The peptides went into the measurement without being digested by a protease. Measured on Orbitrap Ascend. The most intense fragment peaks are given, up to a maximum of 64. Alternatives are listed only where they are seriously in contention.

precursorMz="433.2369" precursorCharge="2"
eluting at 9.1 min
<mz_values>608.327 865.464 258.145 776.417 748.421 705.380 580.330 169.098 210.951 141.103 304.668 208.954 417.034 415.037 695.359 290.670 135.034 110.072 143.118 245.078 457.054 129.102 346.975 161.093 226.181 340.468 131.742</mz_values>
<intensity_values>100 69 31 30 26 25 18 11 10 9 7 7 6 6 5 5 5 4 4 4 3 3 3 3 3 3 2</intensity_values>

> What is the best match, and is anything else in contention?
VASRGHPAA - 95%

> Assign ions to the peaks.
608.33 -> b6; 865.46 -> precursor; 258.15 -> b3; 776.42 -> b8; 748.42 -> a8; 705.38 -> b7; 580.33 -> a6; 169.10 -> int PA; 141.10 -> int PA-CO; 304.67 -> b6^2; 695.36 -> y7; 110.07 -> imm. H; 143.12 -> a2; 161.09 -> y2

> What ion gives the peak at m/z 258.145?
The peak at m/z 258.145 is assigned to b3, which represents the first 3 residues (VAS), charge 1+.

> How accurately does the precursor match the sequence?
Referenced to the computed m/z of 433.2356, the error is +3.1 ppm.

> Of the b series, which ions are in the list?
b3, b6, b7 and b8.

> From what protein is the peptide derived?
Prostaglandin E2 receptor EP4 subtype (PTGER4, P35408), residues 236 to 244.